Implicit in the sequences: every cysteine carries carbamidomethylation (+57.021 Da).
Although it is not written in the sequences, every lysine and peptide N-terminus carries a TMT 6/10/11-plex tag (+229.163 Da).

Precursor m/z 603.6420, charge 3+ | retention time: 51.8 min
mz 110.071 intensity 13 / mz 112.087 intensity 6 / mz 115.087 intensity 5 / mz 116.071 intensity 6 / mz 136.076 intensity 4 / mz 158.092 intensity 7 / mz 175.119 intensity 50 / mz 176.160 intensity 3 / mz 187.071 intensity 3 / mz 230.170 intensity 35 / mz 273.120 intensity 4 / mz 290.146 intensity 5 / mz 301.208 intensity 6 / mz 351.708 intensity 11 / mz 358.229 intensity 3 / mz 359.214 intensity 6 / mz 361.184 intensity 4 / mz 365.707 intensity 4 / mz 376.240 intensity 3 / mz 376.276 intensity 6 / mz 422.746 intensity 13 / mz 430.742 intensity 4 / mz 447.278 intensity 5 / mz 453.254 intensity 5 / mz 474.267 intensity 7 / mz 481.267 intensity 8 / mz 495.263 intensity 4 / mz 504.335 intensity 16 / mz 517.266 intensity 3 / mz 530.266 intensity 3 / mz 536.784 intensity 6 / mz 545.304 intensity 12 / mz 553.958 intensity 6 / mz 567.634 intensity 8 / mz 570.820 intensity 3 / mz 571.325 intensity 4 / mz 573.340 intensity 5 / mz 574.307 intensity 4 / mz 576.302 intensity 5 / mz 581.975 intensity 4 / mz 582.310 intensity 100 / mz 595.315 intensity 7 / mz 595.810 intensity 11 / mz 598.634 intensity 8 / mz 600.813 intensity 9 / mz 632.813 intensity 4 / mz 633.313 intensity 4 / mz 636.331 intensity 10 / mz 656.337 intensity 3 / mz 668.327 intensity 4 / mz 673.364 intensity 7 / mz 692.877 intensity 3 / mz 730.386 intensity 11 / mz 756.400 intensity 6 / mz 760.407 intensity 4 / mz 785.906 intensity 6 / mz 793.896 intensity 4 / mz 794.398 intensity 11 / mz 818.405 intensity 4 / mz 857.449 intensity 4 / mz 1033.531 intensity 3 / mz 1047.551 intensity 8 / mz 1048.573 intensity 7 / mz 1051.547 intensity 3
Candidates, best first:
1) SRQEGTTM[Oxidation]QAIADR, 0.99
PTMs: oxidation on M8; Chemical formula: C69[13C]4H126N23[15N]O27S; Calculated monoisotopic mass: 1807.9050 Da; Precursor error: -0.4 ppm; Residues whose order the peaks leave open: S1-E4, G5-T7
Peak identities: imm R-NH3 112.087 | y1-NH3 158.092 | y1 175.119 | whole tag 230.170 | y2-NH3 273.120 | y2 290.146 | y3 361.184 | b4(2+) 365.707 | y4 474.267 | b7(2+) 495.263 | y5 545.304 | p-CH4SO(3+) 582.310 | b9(2+) 632.813 | b9(2+) isotope 633.313 | y6-NH3 656.337 | b10(2+) 668.327 | y6 673.364 | y7-CH4SO 756.400 | y8-CH4SO 857.449

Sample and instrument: Material from Synechococcus elongatus PCC 7942 = FACHB-805 was analysed. The sample: strain: PCC 7942; time: dawn; extract: soluble supernatant fraction. The proteins had been digested by trypsin. Which instrument and fragmentation? Orbitrap Fusion Lumos and HCD.